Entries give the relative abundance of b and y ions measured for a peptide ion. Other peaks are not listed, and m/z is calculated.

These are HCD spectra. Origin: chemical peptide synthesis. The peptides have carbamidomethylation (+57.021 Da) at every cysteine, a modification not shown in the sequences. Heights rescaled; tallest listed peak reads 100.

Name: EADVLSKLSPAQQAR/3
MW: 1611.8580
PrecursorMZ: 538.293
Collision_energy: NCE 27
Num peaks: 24
175.119 10 y1
201.087 8 b2
246.156 2 y2
316.114 9 b3
335.685 44 y6^2
374.215 9 y3
379.201 8 y7^2
415.182 2 b4
428.742 2 b8^2
472.258 11 b9^2
499.791 12 y9^2
502.273 20 y4
543.307 73 y10^2
573.310 22 y5
599.849 100 y11^2
615.298 2 b6
649.383 14 y12^2
670.363 61 y6
706.896 40 y13^2
742.415 3 y14^2
757.395 27 y7
856.477 4 b8
870.479 11 y8
943.509 3 b9

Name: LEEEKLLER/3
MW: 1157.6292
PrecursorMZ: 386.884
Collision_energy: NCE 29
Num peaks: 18
175.119 26 y1
209.126 1 y3^2
243.134 22 b2
265.668 2 y4^2
304.162 22 y2
329.716 15 y5^2
372.177 2 b3
394.237 13 y6^2
417.246 59 y3
458.759 27 y7^2
501.219 2 b4
523.280 100 y8^2
530.330 54 y4
629.314 4 b5
658.425 18 y5
742.398 2 b6
787.467 14 y6
916.510 2 y7

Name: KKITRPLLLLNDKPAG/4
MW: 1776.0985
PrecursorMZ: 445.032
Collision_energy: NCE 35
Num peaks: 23
129.102 100 b2^2
147.076 2 y2
244.129 56 y3
257.197 6 b2
279.860 1 b7^3
301.151 2 y6^2
314.219 1 b5^2
357.693 4 y7^2
362.745 1 b6^2
370.281 2 b3
372.224 11 y4
419.287 23 b7^2
475.829 83 b8^2
487.251 14 y5
532.371 75 b9^2
588.913 7 b10^2
601.294 26 y6
627.430 3 b5
645.935 2 b11^2
703.448 1 b12^2
837.567 3 b7
950.651 9 b8
1063.735 2 b9

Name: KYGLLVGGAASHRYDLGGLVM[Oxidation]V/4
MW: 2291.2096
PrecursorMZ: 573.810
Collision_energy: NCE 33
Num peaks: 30
118.086 41 y1
265.122 38 y2
292.166 3 b2
364.190 3 y3
366.226 1 b7^2
394.737 1 b8^2
462.271 8 b4
530.279 10 b15^3
567.974 6 b16^3
575.355 28 b5
586.981 8 b17^3
591.317 1 y6
605.988 93 b18^3
643.683 52 b19^3
655.870 2 b13^2
674.424 7 b6
676.706 8 b20^3
731.445 3 b7
737.402 1 b14^2
788.466 5 b8
794.915 7 b15^2
809.904 2 y16^2
819.428 3 y8
851.457 3 b16^2
859.504 3 b9
879.968 3 b17^2
908.479 100 b18^2
930.541 2 b10
965.021 85 b19^2
1014.555 9 b20^2

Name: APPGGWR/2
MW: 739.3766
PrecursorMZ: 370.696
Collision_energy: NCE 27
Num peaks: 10
169.097 16 b2
175.119 3 y1
266.150 1 b3
286.651 11 y5^2
335.177 30 y6^2
361.198 1 y2
418.220 1 y3
475.241 7 y4
572.294 100 y5
669.347 2 y6

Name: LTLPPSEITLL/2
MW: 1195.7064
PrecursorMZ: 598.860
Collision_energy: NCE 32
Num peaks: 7
132.102 62 y1
215.139 83 b2
245.186 69 y2
738.403 100 b7
851.487 45 b8
869.498 61 y8
952.535 21 b9

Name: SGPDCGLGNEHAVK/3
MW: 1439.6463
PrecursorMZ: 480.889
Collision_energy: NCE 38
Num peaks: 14
145.061 47 b2
147.113 100 y1
159.113 9 y3^2
246.181 25 y2
317.218 28 y3
377.696 15 y7^2
454.277 29 y4
542.764 20 y10^2
583.320 15 y5
648.804 9 y12^2
697.363 14 y6
754.384 72 y7
867.468 17 y8
924.490 36 y9